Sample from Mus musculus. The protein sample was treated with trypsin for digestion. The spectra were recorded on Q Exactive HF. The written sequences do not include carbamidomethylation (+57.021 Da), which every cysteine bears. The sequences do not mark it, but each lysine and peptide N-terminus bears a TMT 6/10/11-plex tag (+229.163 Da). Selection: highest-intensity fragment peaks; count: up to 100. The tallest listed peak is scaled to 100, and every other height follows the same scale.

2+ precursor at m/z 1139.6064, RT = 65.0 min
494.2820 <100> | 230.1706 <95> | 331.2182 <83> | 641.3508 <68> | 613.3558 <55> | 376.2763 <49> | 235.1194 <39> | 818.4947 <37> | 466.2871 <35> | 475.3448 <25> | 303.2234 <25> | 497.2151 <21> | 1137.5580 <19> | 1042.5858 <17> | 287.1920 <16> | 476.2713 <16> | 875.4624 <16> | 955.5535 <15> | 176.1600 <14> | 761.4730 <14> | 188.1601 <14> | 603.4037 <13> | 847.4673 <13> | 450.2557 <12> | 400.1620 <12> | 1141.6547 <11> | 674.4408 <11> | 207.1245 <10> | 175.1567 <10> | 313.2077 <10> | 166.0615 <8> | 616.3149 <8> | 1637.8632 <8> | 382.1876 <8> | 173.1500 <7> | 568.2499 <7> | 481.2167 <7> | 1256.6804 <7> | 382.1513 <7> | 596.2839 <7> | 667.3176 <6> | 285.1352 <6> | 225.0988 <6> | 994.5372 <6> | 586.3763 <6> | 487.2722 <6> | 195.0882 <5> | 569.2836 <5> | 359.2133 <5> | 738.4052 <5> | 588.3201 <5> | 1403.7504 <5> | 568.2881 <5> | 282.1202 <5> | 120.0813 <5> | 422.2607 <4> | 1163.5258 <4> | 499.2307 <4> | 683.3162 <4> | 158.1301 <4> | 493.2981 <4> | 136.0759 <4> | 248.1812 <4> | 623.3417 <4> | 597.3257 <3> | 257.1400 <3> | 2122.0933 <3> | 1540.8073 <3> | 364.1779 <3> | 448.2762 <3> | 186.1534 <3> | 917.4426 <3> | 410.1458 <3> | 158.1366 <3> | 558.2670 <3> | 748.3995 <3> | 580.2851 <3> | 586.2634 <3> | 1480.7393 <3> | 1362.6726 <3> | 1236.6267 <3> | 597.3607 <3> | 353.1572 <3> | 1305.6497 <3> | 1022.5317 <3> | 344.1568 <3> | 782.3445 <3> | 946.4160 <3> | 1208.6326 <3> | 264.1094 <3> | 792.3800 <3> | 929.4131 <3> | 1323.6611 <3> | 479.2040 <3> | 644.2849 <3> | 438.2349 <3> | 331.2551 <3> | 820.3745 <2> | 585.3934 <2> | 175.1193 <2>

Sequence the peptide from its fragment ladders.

The precursor, m/z 1139.6064 with charge state 2+, has neutral mass 2277.198 Da.

y-ion series, C-terminus onward, starting at 19.018 (water plus a proton):
y1 376.2763: +357.2585 = K(+229.16)
y2 475.3448: +99.0685 = V
y3 603.4037: +128.0589 = Q
y4 674.4408: +71.0371 = A
y5 761.4730: +87.0322 = S
y6 818.4947: +57.0217 = G
y7 955.5535: +137.0588 = H
y8 1042.5858: +87.0323 = S
y9 1141.6547: +99.0689 = V
y10 1256.6804: +115.0257 = D
y11 1403.7504: +147.0700 = F
y12 1540.8073: +137.0569 = H
y13 1637.8632: +97.0559 = P
End of the y ladder to MH+: 640.34 = an unresolved gap

b ions, from the N-terminus, starting at a proton (1.007):
b1 331.2182: +330.2109 = T with the terminal +229.16
b2 494.2820: +163.0638 = Y
b3 641.3508: +147.0688 = F
b4 738.4052: +97.0544 = P
b5 875.4624: +137.0572 = H
b6 1022.5317: +147.0693 = F
b7 1137.5580: +115.0263 = D
b8 1236.6267: +99.0687 = V
b9 1323.6611: +87.0344 = S

The peptide assignment is TYFPHFDVSHGSAQVK, for which the calculated mass is 2277.195 Da.

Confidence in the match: near certain
Matched peaks: 120.0813 = imm(F), 136.0759 = imm(Y), 195.0882 = internal HG, 207.1245 = internal PH-CO, 225.0988 = internal SH, 230.1706 = cleaved tag, 235.1194 = internal PH, 257.1400 = internal HF-CO, 264.1094 = internal SHG-H2O, 282.1202 = internal SHG, 285.1352 = internal HF, 303.2234 = a_1, 331.2182 = b_1, 344.1568 = internal GSAQ, 353.1572 = internal HGSA, 376.2763 = y_1, 382.1876 = internal FPH, 400.1620 = internal HFD, 466.2871 = a_2, 475.3448 = y_2, 476.2713 = b_2-H2O, 494.2820 = b_2, 497.2151 = internal PHFD, 499.2307 = internal HFDV, 585.3934 = y_3-H2O, 586.3763 = y_3-NH3, 596.2839 = internal PHFDV, 603.4037 = y_3, 613.3558 = a_3, 623.3417 = b_3-H2O, 641.3508 = b_3, 674.4408 = y_4, 683.3162 = internal PHFDVS, 738.4052 = b_4, 761.4730 = y_5, 818.4947 = y_6, 847.4673 = a_5, 875.4624 = b_5, 955.5535 = y_7, 994.5372 = a_6, 1022.5317 = b_6, 1042.5858 = y_8, 1137.5580 = b_7, 1141.6547 = y_9, 1208.6326 = a_8, 1236.6267 = b_8, 1256.6804 = y_10, 1305.6497 = b_9-H2O, 1323.6611 = b_9, 1403.7504 = y_11, 1540.8073 = y_12, 1637.8632 = y_13